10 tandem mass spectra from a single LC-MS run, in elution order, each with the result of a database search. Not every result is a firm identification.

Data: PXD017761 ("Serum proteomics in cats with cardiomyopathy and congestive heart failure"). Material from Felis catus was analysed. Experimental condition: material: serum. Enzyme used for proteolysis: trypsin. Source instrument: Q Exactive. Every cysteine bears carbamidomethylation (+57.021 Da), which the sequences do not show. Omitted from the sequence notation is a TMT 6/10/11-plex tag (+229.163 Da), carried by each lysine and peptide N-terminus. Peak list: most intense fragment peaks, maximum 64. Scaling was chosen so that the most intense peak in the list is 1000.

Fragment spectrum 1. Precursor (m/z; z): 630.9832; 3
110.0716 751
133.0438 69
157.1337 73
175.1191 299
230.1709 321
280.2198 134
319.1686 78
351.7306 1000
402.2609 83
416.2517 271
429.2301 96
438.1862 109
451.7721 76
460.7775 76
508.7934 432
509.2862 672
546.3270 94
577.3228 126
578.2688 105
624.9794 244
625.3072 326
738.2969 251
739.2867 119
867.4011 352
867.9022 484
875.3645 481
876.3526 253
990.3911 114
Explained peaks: imm(H) (110.0716), imm(C(cam)) (133.0438), y1 (175.1191), tag ion (230.1709), y3 (319.1686), b2++ (351.7306), b3++ (416.2517), y7++ (438.1862), b4++ (451.7721), b5++ (508.7934), b6++ (577.3228), y5 (578.2688), p-H2O+++ (624.9794), p-NH3+++ (625.3072), y6 (738.2969), y7 (875.3645)
Peptide: KN(deam)EANHCVCGSR
Confidence in the match: high
Mods: deamidation on N2
Organism: Felis catus

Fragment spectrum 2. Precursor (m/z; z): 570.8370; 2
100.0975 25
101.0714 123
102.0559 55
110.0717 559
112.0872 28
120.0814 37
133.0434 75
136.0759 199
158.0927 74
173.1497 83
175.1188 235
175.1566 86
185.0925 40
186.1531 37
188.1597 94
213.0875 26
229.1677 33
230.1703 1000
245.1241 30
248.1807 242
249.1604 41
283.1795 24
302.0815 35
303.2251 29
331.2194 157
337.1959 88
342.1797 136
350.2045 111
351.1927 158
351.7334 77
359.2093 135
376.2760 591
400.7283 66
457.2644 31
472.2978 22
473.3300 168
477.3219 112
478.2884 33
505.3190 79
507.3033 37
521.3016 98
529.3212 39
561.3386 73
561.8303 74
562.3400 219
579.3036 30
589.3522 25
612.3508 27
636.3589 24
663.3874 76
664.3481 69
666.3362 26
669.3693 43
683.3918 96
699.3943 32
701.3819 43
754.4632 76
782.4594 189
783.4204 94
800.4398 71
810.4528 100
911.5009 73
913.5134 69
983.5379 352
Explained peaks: imm(E) (102.0559), imm(R-NH3) (112.0872), y1-NH3 (158.0927), y1 (175.1188), tag ion (230.1703), y2-NH3 (245.1241), a1 (331.2194), y3-NH3 (342.1797), b1 (359.2093), b2 (472.2978), b3 (529.3212), p-H2O++ (561.8303), y6 (612.3508), y7 (669.3693), b5 (683.3918), a6 (754.4632), b6 (782.4594)
Peptide: ELGPGVPSR
Confidence in the match: fairly high
Mods: only the fixed ones
Organism: Felis catus

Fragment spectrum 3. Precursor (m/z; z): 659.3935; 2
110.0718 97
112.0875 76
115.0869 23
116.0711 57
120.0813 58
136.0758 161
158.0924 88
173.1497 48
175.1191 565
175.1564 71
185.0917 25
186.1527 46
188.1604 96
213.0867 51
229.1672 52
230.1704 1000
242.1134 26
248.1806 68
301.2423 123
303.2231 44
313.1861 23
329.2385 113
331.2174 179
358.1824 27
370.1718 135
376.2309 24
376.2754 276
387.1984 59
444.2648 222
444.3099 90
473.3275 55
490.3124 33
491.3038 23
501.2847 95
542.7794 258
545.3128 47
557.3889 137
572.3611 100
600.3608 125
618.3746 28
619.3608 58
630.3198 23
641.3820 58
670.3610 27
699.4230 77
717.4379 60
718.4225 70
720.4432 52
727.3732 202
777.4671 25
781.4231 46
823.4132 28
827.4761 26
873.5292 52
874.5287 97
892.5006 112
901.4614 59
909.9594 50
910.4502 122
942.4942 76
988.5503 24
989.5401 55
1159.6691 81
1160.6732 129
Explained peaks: tag ion (230.1704), a1 (301.2423), b1 (329.2385), y1 (376.2754), b2 (444.2648), y2 (491.3038), b3 (501.2847), a4 (572.3611), b4 (600.3608), y3 (619.3608), b5 (699.4230), y4 (718.4225), b6 (827.4761), y6 (874.5287), b7 (942.4942), y7 (989.5401)
Peptide: VDGVVQN(deam)K
Confidence in the match: high
Mods: deamidation on N7

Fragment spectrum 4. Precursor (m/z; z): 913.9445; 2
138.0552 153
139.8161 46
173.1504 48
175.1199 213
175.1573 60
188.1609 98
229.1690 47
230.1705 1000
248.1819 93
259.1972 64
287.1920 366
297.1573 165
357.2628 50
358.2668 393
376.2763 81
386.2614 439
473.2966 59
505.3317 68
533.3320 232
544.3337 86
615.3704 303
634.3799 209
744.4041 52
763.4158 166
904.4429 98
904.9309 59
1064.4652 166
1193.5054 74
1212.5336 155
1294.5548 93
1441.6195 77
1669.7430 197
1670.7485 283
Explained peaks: tag ion (230.1705), a1 (259.1972), b1 (287.1920), a2 (358.2668), y1 (376.2763), b2 (386.2614), y2 (473.2966), a3 (505.3317), b3 (533.3320), y3 (544.3337), y4 (615.3704), b4 (634.3799), y5 (744.4041), b5 (763.4158), y6 (904.4429), p-H2O++ (904.9309), y7 (1064.4652), y8 (1193.5054), b8 (1212.5336), y9 (1294.5548), y10 (1441.6195)
Peptide: GVFTECCEAAD(-h2o)K
Confidence in the match: fairly high
Mods: dehydration on D11
Organism: Felis catus

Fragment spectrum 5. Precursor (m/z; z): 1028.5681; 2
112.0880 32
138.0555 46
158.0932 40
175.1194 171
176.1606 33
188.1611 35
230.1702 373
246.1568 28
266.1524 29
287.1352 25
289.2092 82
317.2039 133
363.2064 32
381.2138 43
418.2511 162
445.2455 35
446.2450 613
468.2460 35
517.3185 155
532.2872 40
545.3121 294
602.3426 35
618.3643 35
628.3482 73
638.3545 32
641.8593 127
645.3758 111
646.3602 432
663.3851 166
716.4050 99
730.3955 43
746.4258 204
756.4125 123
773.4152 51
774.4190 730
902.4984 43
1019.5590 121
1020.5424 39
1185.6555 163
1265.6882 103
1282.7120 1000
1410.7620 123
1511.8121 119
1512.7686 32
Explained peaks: imm(R-NH3) (112.0880), y1-NH3 (158.0932), y1 (175.1194), tag ion (230.1702), y2 (246.1568), GQT internal (287.1352), a1 (289.2092), b1 (317.2039), PPSV internal (381.2138), a2 (418.2511), b2 (446.2450), PPSVS internal (468.2460), a3 (517.3185), y5 (532.2872), b3 (545.3121), a4 (618.3643), b4-H2O (628.3482), y13++ (641.8593), y6 (645.3758), b4 (646.3602), y7 (716.4050), a5 (746.4258), y15++ (756.4125), b5 (774.4190), y9 (902.4984), p-H2O++ (1019.5590), y12 (1185.6555), y13-NH3 (1265.6882), y13 (1282.7120), y14 (1410.7620), y15 (1511.8121)
Peptide: SEVTQPPSVSVALGQTAR
Confidence in the match: high
Mods: only the fixed ones

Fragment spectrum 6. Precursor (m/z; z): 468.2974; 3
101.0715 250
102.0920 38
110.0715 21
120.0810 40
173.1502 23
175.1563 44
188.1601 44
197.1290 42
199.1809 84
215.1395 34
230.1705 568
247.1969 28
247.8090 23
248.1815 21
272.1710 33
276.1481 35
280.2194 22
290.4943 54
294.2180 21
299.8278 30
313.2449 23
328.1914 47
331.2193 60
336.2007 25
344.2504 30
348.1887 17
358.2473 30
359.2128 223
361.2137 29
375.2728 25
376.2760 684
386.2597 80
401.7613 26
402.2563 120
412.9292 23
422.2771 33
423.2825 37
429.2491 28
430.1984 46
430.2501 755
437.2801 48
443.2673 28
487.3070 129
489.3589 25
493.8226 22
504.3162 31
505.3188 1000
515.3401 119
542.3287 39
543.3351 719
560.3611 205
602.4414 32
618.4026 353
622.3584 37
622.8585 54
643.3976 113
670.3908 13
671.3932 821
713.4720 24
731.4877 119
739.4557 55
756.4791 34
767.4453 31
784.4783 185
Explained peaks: tag ion (230.1705), y1 (376.2760), y2-H2O (487.3070), y2 (505.3188), y3 (618.4026), a5 (643.3976), b5 (671.3932), y4-H2O (713.4720), y4 (731.4877), a6 (756.4791), b6 (784.4783)
Peptide: GAEALLLEK isolated at M+1
Confidence in the match: medium
Other possibilities: EQLAIELK isolated at M+1 - very low

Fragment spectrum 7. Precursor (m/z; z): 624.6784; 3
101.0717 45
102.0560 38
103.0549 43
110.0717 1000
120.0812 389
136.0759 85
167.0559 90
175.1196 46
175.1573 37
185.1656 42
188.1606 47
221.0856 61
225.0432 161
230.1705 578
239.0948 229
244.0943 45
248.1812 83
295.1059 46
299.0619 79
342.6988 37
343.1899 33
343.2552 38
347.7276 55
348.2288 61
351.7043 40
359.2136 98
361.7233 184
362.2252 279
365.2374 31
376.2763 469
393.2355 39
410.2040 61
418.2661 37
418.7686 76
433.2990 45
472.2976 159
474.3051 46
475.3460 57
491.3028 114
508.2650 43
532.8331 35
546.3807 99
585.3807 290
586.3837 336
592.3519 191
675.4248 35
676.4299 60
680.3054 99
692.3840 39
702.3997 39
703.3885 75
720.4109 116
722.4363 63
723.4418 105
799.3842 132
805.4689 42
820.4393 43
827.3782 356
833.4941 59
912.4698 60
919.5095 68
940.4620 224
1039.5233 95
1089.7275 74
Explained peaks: imm(Q) (101.0717), imm(F) (120.0812), imm(Y) (136.0759), tag ion (230.1705), y4-H2O++ (351.7043), a1 (365.2374), y1 (376.2763), b1 (393.2355), y2 (491.3028), b2 (508.2650), y3 (592.3519), b4 (680.3054), y4-H2O (702.3997), y4-NH3 (703.3885), y4 (720.4109), a5 (799.3842), b5 (827.3782), y5 (833.4941), a6 (912.4698), b6 (940.4620), b7 (1039.5233)
Peptide: YDN(deam)GFIVIQTDK
Confidence in the match: high
Mods: deamidation on N3
Organism: Felis catus

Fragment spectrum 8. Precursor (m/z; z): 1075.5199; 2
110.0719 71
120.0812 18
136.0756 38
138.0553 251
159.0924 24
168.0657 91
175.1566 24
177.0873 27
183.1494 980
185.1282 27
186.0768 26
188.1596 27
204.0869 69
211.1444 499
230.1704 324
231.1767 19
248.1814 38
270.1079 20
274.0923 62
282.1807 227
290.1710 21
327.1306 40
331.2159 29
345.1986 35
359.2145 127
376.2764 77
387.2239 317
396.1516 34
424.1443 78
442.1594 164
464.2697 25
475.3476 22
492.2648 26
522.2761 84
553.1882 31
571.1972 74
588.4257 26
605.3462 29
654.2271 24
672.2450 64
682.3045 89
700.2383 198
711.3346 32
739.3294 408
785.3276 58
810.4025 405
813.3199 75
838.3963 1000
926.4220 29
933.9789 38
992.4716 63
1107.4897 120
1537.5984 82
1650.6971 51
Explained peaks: imm(Y) (136.0756), y2 (177.0873), tag ion (230.1704), PGN(deam) internal (270.1079), PIA internal (282.1807), y3 (290.1710), PGN(deam)G internal (327.1306), a1 (331.2159), b1 (359.2145), y4 (387.2239), PGN(deam)GD internal (442.1594), b2 (522.2761), PGN(deam)GDE internal (571.1972), b3 (682.3045), a4 (711.3346), b4 (739.3294), a5 (810.4025), b5 (838.3963), b7 (992.4716), b8 (1107.4897)
Peptide: EYCGVPGN(deam)GDEELLPIAS
Confidence in the match: fairly high
Mods: deamidation on N8
Organism: Felis catus

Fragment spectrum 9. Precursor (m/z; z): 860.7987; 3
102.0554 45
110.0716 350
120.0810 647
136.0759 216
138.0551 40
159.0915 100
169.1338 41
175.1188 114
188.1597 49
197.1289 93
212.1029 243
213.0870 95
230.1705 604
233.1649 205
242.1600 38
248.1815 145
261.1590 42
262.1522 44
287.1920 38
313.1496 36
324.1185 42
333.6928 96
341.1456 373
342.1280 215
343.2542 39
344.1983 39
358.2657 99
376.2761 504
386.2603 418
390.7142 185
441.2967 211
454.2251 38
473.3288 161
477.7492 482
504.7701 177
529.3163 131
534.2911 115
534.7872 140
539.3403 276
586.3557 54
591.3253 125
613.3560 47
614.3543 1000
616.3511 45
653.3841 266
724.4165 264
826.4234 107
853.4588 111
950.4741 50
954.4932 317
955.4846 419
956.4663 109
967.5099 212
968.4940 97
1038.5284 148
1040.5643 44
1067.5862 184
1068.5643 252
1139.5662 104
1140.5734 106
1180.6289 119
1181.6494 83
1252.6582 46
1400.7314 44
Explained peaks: imm(E) (102.0554), imm(F) (120.0810), imm(Y) (136.0759), VP-CO internal (169.1338), VP internal (197.1289), PN(deam) internal (213.0870), tag ion (230.1705), IF-CO internal (233.1649), IF internal (261.1590), b1 (287.1920), PN(deam)E-H2O internal (324.1185), PN(deam)E internal (342.1280), a2 (358.2657), y1 (376.2761), b2 (386.2603), y2 (539.3403), a4 (586.3557), b4 (614.3543), y3 (653.3841), y4 (724.4165), b6 (826.4234), y5 (853.4588), y6-NH3 (950.4741), b7 (955.4846), y6 (967.5099), y7 (1038.5284), a8 (1040.5643), b8 (1068.5643), b9 (1181.6494), y9 (1252.6582)
Peptide: GVPMPN(deam)ELIFITANEANYK
Confidence in the match: fairly high
Mods: deamidation on N6
Organism: Felis catus

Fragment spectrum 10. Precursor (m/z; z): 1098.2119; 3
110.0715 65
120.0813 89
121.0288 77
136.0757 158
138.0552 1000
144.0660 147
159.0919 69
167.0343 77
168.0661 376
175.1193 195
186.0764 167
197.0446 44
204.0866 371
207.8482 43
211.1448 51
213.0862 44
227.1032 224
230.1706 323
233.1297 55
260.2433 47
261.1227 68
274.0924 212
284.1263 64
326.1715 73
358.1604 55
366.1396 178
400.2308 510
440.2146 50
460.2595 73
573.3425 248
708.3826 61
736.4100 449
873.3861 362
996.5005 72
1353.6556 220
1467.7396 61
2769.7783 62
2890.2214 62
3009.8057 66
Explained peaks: imm(Y) (136.0757), imm(W) (159.0919), y1 (175.1193), tag ion (230.1706), DIP internal (326.1715), LED internal (358.1604), y3 (400.2308), PEVN internal (440.2146), b2 (460.2595), b3 (573.3425), b4 (736.4100), y7 (873.3861), b9 (1353.6556)
Peptide: ETIYPYLEDIPDPEVNWIPCTDPQR isolated at M+3
Confidence in the match: fairly high
Mods: only the fixed ones
Organism: Felis catus